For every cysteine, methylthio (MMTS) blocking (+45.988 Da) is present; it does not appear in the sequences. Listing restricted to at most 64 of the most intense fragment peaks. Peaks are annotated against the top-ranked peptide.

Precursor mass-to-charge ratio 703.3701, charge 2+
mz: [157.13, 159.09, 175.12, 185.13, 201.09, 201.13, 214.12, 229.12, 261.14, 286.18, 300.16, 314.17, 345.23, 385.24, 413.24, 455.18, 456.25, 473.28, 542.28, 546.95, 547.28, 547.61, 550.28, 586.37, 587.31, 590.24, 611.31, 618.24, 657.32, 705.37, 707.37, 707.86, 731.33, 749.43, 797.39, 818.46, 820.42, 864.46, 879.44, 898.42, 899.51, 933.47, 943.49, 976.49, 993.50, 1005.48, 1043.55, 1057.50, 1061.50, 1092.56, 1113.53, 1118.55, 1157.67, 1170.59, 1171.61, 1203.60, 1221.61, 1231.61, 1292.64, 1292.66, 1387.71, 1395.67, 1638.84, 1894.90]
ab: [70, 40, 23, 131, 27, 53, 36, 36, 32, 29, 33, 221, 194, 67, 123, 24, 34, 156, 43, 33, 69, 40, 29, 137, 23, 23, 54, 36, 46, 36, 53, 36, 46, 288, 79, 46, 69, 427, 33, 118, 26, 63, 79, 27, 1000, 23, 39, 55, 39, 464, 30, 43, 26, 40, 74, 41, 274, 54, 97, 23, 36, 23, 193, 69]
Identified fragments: 993.50 is y8, 1092.56 is y9, 864.46 is y7, 749.43 is y6, 1221.61 is y10, 314.17 is b3, 345.23 is y3, 473.28 is y4, 586.37 is y5, 185.13 is b2, 413.24 is b4, 1292.64 is y11, 157.13 is a2, 385.24 is a4, 933.47 is b8, 1231.61 is b11, 611.31 is y10^2+, 201.13 is internal EV-28, 657.32 is b6, 542.28 is b5, 1118.55 is b10, 1203.60 is y10-18, 1061.50 is b9, 229.12 is internal EV, 456.25 is y4-17, 300.16 is internal AEV, 286.18 is a3, 976.49 is y8-17, 201.09 is internal AE, 175.12 is y1
Assignment: LAEVEDYLQGIR, 0.99
Modified residues: none | Elemental formula: C62H100N16O21 | Calculated mass: 1404.7249 Da | Intensity explained: 72% | Bonds covered: 11 of 11 | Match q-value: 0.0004 | Precursor neutral mass: 1404.726 Da | Residues whose order the peaks leave open: none

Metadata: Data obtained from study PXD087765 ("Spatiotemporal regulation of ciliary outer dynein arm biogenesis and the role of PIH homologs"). Organism(s): Trypanosoma brucei. The sample: genotype: PIH1D1 RNAi knockdown. Protein cleavage by trypsin. Source instrument: TripleTOF 5600.